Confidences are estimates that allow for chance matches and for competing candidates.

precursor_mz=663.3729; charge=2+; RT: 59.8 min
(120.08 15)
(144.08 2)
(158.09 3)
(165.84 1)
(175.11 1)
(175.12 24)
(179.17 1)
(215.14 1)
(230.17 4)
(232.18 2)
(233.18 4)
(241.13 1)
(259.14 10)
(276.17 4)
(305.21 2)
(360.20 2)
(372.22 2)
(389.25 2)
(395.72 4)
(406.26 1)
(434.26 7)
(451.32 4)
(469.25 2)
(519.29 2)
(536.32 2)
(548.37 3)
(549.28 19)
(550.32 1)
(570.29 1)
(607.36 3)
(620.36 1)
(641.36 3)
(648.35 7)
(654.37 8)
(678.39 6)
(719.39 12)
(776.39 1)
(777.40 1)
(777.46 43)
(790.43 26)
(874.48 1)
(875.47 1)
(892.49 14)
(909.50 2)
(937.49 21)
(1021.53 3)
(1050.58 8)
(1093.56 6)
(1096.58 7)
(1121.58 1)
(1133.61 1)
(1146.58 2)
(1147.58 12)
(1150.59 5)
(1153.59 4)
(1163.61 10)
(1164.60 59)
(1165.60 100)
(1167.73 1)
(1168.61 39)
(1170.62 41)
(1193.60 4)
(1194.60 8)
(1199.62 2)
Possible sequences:
1. (tmtpro)-EDVAAFITR (99%)
Modified residues: a TMTpro tag on the N-terminus
Explained intensity: 42%
Bonds covered: 8 of 8
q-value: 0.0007
Organism: Mus musculus
Stretches of unproven order: none
Peaks accounted for: 175.12 y1 | 276.17 y2 | 389.25 y3 | 536.32 y4 | 607.36 y5 | 678.39 y6 | 777.46 y7 | 892.49 y8 | 434.26 b1 | 549.28 b2 | 648.35 b3 | 719.39 b4 | 790.43 b5 | 937.49 b6 | 1050.58 b7 | 158.09 y1-NH3 | 259.14 y2-NH3 | 372.22 y3-NH3 | 519.29 y4-NH3 | 874.48 y8-H2O | 875.47 y8-NH3 | 1133.61 b8-H2O | 406.26 a1 | 620.36 a3 | 909.50 a6 | 654.37 parent-H2O(2+) | 215.14 internal IT | 120.08 Imm-F | 305.21 whole tag

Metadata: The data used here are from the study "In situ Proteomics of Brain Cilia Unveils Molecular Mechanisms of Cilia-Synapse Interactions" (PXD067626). The sample was obtained from Mus musculus. Protein cleavage by trypsin. Method used for fragmentation: HCD.